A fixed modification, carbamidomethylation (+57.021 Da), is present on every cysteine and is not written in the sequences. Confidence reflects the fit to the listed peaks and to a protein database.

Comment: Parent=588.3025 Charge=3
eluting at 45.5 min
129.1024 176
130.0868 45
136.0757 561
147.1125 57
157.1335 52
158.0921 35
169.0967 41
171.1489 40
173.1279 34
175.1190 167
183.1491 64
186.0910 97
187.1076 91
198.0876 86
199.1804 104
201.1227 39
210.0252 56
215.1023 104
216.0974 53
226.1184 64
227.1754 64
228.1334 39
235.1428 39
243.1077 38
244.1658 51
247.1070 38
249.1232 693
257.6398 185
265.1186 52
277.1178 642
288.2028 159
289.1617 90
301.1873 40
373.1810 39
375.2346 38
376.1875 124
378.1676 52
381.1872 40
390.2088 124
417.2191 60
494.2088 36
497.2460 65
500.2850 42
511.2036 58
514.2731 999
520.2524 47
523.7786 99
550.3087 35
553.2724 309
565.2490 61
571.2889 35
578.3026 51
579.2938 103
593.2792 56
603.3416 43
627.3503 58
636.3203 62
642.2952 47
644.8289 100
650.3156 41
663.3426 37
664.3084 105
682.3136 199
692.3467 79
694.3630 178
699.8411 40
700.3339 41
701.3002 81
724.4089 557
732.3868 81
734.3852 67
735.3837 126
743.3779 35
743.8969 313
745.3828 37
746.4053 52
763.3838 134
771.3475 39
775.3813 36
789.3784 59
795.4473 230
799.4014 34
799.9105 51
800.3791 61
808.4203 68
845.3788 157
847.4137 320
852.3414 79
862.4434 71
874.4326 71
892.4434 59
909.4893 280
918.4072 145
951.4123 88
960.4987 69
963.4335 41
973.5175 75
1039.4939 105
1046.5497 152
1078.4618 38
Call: FEVVNQHNAPIPQGGR (prob. 99%)
Theoretical neutral mass: 1761.8911 Da
Mass error: -3.1 ppm
Intensity explained: 51%
Backbone bonds with an ion: 12 of 15
Organism: Homo sapiens
Measured neutral mass: 1761.886 Da
Order not shown by the fragments: N5-Q6, P10-I11
Matched peaks:
y1-NH3+: 158.0921
int. AP: 169.0967
y1+: 175.1190
int. PQ: 226.1184
int. NQ: 243.1077
a2+: 249.1232
y5++: 257.6398
b2+: 277.1178
y3+: 289.1617
b3+: 376.1875
y4+: 417.2191
int. NQHN: 494.2088
y5-NH3+: 497.2460
y5+: 514.2731
b9++: 520.2524
y10++: 523.7786
b5-H2O+: 571.2889
y11-NH3++: 579.2938
y12-NH3++: 636.3203
y12++: 644.8289
y13++: 694.3630
b6-NH3+: 700.3339
y7+: 724.4089
y14-NH3++: 735.3837
y14++: 743.8969
y8+: 795.4473
y15-NH3++: 799.9105
y15++: 808.4203
y9+: 909.4893
b9+: 1039.4939
y10+: 1046.5497

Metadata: Source species: Homo sapiens. The sample: material: lung tissue; clinical group: lung adenocarcinoma tumor; method: nanoLC-MS/MS, Q Exactive Plus, data-dependent, label-free. The fragments were produced by HCD.